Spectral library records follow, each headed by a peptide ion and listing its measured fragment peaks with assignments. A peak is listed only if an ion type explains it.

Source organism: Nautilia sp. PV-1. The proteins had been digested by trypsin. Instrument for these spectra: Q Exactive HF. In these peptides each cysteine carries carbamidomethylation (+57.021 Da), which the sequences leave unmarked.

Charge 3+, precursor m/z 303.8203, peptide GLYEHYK
102.06	2	Imm-E
110.07	13	Imm-H
129.10	16	y1-18
130.09	11	y1-17
136.08	100	Imm-Y
143.12	67	a2
147.11	20	y1
171.11	5	b2
224.12	3	y3^2+
249.10	16	internal-EH-18
265.12	17	internal-YE-28
267.11	17	internal-EH
273.13	9	internal-HY-28
279.64	5	y4-18^2+
292.16	3	y2-18
293.11	3	internal-YE
301.13	16	internal-HY
310.18	19	y2
361.66	6	y5-17^2+
370.17	17	y5^2+
412.16	6	internal-YEH-18
430.17	20	internal-YEH
447.23	18	y3
558.27	10	y4-18
576.28	18	y4
593.24	2	internal-YEHY
739.34	2	y5
ID confidence: almost certain, 99%

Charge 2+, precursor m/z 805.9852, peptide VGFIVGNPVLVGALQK
120.08	100	Imm-F
129.10	23	a2
130.09	8	y1-17
147.11	7	y1
197.13	9	internal-PV
258.14	11	y2-17
304.16	84	b3
310.21	7	internal-PVL
318.18	32	internal-GFI
388.25	11	y3
389.25	47	a4
417.25	48	b4
516.31	65	b5
615.38	30	y6
728.46	28	y7
924.59	91	y9
1038.63	21	y10
1095.65	88	b11
1194.72	54	y12
ID confidence: almost certain, 99%